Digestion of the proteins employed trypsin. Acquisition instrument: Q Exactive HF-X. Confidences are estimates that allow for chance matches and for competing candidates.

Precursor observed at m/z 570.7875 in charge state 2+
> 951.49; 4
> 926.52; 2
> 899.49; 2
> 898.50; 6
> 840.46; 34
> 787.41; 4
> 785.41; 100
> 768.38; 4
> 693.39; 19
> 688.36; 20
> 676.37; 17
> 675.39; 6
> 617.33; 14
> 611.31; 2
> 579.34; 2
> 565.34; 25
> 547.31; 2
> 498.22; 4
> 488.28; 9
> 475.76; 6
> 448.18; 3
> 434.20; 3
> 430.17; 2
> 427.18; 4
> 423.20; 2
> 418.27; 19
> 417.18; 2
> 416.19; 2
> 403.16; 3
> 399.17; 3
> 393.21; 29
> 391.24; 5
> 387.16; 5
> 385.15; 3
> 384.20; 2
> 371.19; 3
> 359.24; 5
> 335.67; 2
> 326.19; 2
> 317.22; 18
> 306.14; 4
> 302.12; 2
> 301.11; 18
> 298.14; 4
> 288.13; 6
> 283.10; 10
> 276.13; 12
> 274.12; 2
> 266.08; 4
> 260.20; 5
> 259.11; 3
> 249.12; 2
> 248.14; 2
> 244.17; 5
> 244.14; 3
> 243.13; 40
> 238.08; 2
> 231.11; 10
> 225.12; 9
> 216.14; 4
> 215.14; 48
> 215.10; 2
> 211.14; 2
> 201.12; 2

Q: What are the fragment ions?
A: y2 +IK = 260.20, y3 +G = 317.22, y4 +T = 418.27, y5 +F = 565.34, y6 +Q = 693.39, y7 +F = 840.46, b3 +DGQ = 301.11, b4 +F = 448.18, y6-H2O = 675.39, y6-NH3 = 676.37, y8-NH3 = 951.49, y8-H2O 2+ = 475.76, b3-H2O = 283.10, b4-H2O = 430.17, int(FQF) = 423.20

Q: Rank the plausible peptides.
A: DGQFQFTGIK (confidence 99%)

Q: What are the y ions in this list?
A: y2, y3, y4, y5, y6 and y7.

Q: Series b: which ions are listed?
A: b3 and b4.

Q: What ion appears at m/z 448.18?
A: The peak at m/z 448.18 is the ion b4, which here means the first 4 residues (DGQF), charge 1+.

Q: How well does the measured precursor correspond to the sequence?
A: The theoretical value, m/z 570.7878, yields a relative error of -0.6 ppm.